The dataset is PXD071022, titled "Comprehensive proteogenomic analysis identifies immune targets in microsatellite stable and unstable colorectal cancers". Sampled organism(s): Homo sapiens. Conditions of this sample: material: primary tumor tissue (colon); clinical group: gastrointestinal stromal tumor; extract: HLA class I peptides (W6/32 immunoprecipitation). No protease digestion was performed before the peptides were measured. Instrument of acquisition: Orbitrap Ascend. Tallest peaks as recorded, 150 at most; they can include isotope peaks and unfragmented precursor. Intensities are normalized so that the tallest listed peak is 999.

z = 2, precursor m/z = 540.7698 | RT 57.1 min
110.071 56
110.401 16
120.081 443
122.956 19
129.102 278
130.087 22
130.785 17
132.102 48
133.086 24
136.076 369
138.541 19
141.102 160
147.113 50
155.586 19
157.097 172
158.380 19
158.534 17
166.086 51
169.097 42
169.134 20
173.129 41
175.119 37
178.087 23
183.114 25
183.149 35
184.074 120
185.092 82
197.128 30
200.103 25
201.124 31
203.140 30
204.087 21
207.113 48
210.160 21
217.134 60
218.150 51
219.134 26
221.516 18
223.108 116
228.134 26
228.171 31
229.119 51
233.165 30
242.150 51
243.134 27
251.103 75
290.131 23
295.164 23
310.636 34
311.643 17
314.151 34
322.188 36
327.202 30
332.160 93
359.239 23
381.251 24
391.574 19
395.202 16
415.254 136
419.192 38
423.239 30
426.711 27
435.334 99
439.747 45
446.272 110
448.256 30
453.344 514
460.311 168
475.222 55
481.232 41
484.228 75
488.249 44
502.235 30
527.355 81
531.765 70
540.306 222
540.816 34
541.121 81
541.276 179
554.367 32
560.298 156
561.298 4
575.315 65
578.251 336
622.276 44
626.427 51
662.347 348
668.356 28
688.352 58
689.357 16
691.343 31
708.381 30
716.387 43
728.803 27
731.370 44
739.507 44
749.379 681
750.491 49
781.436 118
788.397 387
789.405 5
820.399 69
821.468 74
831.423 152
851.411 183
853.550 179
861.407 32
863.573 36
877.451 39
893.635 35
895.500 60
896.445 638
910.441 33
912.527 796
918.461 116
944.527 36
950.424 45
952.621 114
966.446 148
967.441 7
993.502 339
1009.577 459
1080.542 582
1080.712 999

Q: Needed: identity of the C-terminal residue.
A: L/I (leucine or isoleucine).

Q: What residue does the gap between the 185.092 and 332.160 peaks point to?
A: Gap 147.068: phenylalanine (F), residue mass 147.068.

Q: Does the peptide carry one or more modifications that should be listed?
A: The answer is no.

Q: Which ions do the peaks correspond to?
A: 132.10 [y1+ +L], 203.14 [y2+ +A], 359.24 [y3+ +R], 446.27 [y4+ +S], 575.32 [y5+ +E], 662.35 [y6+ +S], 749.38 [y7+ +S], 896.45 [y8+ +F], 993.50 [y9+ +P], 185.09 [b2+ +SP], 332.16 [b3+ +F], 419.19 [b4+ +S], 475.22 [b9++], 731.37 [y7-H2O+], 488.25 [y9-H2O++], 314.15 [b3-H2O+], 157.10 [a2+], 531.77 [p-H2O++], 120.08 [immonium F]

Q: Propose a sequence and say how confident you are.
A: SPFSSESRAL
Match probability: 0.99